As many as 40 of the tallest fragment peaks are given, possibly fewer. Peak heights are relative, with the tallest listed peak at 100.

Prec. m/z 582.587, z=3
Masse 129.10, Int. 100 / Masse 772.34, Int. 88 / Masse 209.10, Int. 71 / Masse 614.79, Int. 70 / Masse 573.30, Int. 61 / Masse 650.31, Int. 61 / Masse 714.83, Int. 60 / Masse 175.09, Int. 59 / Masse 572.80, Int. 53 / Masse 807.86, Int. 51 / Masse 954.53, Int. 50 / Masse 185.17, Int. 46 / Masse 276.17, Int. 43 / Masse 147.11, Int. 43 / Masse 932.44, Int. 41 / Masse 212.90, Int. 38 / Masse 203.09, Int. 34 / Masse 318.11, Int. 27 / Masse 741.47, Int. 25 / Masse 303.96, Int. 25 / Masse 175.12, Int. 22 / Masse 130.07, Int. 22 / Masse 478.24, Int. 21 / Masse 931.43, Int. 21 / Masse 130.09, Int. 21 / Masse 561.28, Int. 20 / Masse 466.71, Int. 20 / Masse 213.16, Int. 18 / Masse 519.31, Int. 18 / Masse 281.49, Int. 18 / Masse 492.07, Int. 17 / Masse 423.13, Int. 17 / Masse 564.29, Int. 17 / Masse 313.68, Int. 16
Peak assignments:
175.12 y1+ +R
276.17 y2+ +T
478.24 y8++
614.79 y11++ +GSE
650.31 y12++ +A
714.83 y13++ +E
772.34 y14++ +D
807.86 y15++ +A
203.09 b2+ +MA
318.11 b3+ +D
175.09 a2+
209.10 internal AH
Proposed peptide: MADEAGSEAHREGETR
Match probability: 99%
Mods: none; Theoretical neutral mass: 1744.7435 Da; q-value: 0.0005; Observed mass: 1744.739 Da; Residues the ladder does not order: G6-E8, A9-E14

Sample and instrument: Sample: Mus musculus. Digest: trypsin. The fragmentation method was HCD, and the measurements were made on Q Exactive HF.